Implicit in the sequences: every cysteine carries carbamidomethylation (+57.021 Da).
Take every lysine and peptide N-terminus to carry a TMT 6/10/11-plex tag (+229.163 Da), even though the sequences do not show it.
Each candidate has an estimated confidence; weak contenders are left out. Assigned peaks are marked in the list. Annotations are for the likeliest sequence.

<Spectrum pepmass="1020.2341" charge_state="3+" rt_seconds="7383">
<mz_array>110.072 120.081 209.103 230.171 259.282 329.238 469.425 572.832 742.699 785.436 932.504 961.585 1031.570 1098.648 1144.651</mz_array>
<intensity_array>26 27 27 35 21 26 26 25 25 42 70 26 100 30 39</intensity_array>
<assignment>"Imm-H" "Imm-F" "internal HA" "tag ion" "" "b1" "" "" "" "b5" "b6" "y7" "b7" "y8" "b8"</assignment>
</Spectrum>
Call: VINDNFVIVEGLMSTVHAITATQK
Posterior probability: 90%
Modifications: only the fixed ones; Monoisotopic mass: 3057.6938 Da; Precursor error: -4.4 ppm; Share of listed intensity explained: 82%; Bonds covered: 7 of 23; Protein match: Glyceraldehyde-3-phosphate dehydrogenase (gapdh, Q5XJ10); Species: Danio rerio; Neutral mass: 3057.680 Da; Residues the ladder does not order: I2-N5, V9-V16, A18-K24

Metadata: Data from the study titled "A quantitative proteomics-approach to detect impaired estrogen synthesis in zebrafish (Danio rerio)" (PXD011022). The sample derives from Danio rerio. Recorded for this sample: material: testis; time: 21 days exposure. For digestion, trypsin was used. Recorded on Q Exactive.